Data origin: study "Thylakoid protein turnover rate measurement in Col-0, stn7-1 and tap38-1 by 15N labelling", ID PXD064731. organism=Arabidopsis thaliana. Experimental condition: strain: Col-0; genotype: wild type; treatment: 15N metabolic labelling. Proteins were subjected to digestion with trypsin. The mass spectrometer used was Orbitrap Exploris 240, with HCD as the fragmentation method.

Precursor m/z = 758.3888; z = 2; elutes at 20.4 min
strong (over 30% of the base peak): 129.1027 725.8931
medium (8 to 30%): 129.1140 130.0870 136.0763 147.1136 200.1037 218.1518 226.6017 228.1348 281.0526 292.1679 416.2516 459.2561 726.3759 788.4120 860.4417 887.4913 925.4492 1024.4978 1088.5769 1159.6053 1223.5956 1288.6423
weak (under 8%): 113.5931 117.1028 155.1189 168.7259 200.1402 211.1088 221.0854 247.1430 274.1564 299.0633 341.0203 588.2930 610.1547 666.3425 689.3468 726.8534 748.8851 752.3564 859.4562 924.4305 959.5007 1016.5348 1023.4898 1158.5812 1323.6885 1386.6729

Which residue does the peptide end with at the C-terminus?
K = lysine.

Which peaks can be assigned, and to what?
| m/z | ion |
|---|---|
| 147.11 | y(1) |
| 459.26 | y(4) |
| 588.29 | y(5) |
| 689.35 | y(6) |
| 788.41 | y(7) |
| 887.49 | y(8) |
| 1016.53 | y(9) |
| 1288.64 | y(12) |
| 228.13 | b(2) |
| 129.10 | y(1)-H2O |
| 130.09 | y(1)-NH3 |
| 211.11 | b(2)-NH3 |
| 200.14 | a(2) |

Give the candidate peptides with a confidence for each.
VQSNAEVVTEPQSK
Probability correct: 99%

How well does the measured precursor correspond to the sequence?
By calculation the m/z is 758.3861, which means an error of +3.6 ppm.